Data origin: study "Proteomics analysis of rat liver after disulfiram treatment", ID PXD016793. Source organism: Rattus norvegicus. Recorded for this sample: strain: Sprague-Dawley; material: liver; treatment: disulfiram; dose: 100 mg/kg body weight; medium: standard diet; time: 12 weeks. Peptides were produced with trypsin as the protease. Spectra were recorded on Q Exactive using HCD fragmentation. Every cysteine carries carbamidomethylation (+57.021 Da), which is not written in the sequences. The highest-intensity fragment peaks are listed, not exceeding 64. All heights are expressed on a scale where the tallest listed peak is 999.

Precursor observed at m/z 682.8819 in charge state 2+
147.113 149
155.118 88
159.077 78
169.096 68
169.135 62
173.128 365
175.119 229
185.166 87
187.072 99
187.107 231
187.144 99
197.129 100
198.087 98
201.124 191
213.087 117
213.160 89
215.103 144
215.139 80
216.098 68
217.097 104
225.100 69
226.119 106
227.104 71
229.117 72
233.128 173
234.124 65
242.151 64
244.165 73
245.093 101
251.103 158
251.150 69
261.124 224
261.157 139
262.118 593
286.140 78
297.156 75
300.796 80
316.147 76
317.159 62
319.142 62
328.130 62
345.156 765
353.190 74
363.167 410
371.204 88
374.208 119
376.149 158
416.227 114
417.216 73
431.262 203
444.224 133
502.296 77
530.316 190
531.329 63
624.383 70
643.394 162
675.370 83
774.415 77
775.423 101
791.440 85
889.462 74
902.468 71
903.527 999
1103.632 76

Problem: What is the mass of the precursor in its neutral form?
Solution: 1363.749 Da, from (m/z − 1.00728) × 2.

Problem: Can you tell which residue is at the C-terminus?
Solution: Lysine, K.

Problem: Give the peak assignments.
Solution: y1 147.113, a2 234.124, b2-NH3 245.093, y2 261.157, b2 262.118, b3-H2O 345.156, b3 363.167, PYI internal 374.208, y4 431.262, b4-H2O 444.224, y8 903.527, y10 1103.632

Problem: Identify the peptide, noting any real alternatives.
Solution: FNTVPYIVGINK (confidence 99%)